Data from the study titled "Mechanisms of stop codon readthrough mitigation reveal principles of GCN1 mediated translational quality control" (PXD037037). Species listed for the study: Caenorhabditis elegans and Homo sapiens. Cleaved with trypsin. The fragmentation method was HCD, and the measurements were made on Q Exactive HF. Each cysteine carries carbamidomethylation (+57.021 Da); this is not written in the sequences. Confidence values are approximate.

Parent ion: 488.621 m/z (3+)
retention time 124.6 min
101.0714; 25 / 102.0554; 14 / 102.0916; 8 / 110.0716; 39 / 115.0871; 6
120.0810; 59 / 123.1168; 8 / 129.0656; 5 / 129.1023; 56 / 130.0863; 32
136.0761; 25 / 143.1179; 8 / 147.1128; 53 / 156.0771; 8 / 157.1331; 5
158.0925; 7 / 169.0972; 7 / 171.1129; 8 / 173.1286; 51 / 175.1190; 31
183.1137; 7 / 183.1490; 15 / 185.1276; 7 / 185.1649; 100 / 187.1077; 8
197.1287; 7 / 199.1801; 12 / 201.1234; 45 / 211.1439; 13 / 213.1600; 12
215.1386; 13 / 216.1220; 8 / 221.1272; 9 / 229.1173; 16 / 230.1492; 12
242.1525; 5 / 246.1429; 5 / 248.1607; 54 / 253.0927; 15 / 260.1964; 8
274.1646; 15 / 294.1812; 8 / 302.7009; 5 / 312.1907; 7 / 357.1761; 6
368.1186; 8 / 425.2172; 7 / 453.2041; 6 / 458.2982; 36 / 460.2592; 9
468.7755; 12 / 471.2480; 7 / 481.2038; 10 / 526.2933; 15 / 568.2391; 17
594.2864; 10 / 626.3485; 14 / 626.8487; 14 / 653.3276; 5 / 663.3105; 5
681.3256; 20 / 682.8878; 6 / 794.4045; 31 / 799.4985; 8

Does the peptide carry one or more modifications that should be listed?
No modifications to list.

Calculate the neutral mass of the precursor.
By the relation M = (m/z − 1.00728) × 3, M is 1462.841 Da.

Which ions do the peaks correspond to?
y(1) at 147.1128; y(2) at 248.1607; y(4) at 458.2982; y(7) at 799.4985; y(8)++ at 468.7755; y(9)++ at 526.2933; y(11)++ at 626.3485; y(12)++ at 682.8878; b(2) at 213.1600; y(1)-H2O at 129.1023; y(1)-NH3 at 130.0863; y(2)-H2O at 230.1492; a(2) at 185.1649; internal-PIT-H2O at 294.1812; internal-PIT at 312.1907; internal-DHD at 368.1186; internal-IDHD at 481.2038; Imm-H at 110.0716; y(11)++ isotope at 626.8487

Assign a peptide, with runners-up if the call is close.
VISIDHDLLPITK
Posterior probability: 0.99
Runners-up: none